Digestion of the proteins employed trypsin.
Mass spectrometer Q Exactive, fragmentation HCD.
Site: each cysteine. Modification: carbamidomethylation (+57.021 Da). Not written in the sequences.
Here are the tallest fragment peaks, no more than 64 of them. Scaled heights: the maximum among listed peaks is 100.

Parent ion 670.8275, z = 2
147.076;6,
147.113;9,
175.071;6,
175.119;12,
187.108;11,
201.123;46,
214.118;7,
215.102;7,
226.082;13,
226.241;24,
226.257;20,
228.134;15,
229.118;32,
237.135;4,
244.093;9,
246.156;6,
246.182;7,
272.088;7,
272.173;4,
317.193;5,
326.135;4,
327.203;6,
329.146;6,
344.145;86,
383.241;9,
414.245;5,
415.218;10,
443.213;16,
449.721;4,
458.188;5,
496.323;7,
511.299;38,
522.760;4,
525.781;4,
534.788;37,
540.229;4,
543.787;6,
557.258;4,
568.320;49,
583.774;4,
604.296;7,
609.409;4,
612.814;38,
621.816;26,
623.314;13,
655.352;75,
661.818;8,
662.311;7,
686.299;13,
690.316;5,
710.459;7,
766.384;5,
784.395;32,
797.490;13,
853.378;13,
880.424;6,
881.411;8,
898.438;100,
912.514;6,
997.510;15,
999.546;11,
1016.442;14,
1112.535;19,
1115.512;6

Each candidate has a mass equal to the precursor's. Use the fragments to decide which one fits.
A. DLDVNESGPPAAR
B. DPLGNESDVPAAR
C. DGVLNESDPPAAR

A, sequence DLDVNESGPPAAR. How many b and y ions does each candidate match? 17 for A, 4 for B and 5 for C.

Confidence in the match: confident
Peak identities: 898.44 = y9 | 344.15 = b3 | 655.35 = y7 | 568.32 = y6 | 201.12 = a2 | 511.30 = y5 | 229.12 = b2 | 784.40 = y8 | 1112.54 = y11 | 443.21 = b4 | 997.51 = y10 | 686.30 = b6 | 226.08 = internal NE-H2O | 175.12 = y1 | 187.11 = internal DV-CO | 415.22 = a4 | 244.09 = internal NE | 661.82 = precursor-H2O++ | 881.41 = y9-NH3 | 214.12 = internal VN | 662.31 = precursor-NH3++ | 215.10 = internal DV | 246.16 = y2 | 880.42 = y9-H2O | 329.15 = internal DVN | 414.25 = y4 | 458.19 = internal DVNE | 766.38 = y8-H2O | 317.19 = y3 | 540.23 = b5-NH3 | 557.26 = b5 | 449.72 = y9++ | 326.14 = b3-H2O